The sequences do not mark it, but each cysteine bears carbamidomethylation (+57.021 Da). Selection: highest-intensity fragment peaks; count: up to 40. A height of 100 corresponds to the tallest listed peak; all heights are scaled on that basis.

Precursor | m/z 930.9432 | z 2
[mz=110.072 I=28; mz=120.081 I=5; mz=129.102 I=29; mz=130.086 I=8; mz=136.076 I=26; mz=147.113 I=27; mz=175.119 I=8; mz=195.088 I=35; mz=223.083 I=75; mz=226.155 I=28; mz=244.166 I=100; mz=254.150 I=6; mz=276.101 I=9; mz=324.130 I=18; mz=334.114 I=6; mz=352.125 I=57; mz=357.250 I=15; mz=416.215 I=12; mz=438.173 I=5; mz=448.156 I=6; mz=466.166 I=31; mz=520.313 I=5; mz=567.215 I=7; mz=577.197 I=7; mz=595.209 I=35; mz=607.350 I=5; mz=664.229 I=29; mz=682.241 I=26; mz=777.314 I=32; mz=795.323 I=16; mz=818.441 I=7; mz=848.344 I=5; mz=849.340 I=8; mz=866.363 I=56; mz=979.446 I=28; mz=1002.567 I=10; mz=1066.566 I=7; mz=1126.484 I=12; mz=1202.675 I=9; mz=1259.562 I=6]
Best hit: (fo)-GHENESLALM(ox)QSYLPK (prob. 0.90)
Modified residues: formylation on the N-terminus and oxidation on M10; Molecular formula: C80H125N21O28S; Matched intensity: 95%; Bond coverage: 14 of 15; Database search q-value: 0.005; Protein match: 26S proteasome non-ATPase regulatory subunit 1 (LOC118267453, A0A2H1W0Q6); Protein's organism: Spodoptera frugiperda; Observed mass: 1859.872 Da; Residues the ladder does not order: G1-H2
Annotated peaks: imm. H (110.072) | y1-H2O (129.102) | y1-NH3 (130.086) | imm. Y (136.076) | y1 (147.113) | a2 (195.088) | b2 (223.083) | y2-H2O (226.155) | y2 (244.166) | M(ox)Q internal (276.101) | a3 (324.130) | b3-H2O (334.114) | b3 (352.125) | y3 (357.250) | a4 (438.173) | b4-H2O (448.156) | b4 (466.166) | y4 (520.313) | a5 (567.215) | b5-H2O (577.197) | b5 (595.209) | y5 (607.350) | b6-H2O (664.229) | b6 (682.241) | b7-H2O (777.314) | b7 (795.323) | y7-CH4SO (818.441) | b8-NH3 (849.340) | b8 (866.363) | b9 (979.446) | y9-CH4SO (1002.567) | y9 (1066.566) | b10 (1126.484) | y11-CH4SO (1202.675)

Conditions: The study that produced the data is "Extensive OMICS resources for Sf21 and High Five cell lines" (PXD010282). The study's record names Spodoptera frugiperda and Trichoplusia ni. Conditions of this sample: strain: Sf21; material: cells; extract: tryptic peptides, high pH reversed-phase prefractionated; method: MaxQuant Andromeda peak list, HCD FTMS. The digestion used trypsin. Fragment peaks have been charge-reduced to 1+ wherever their charge could be determined.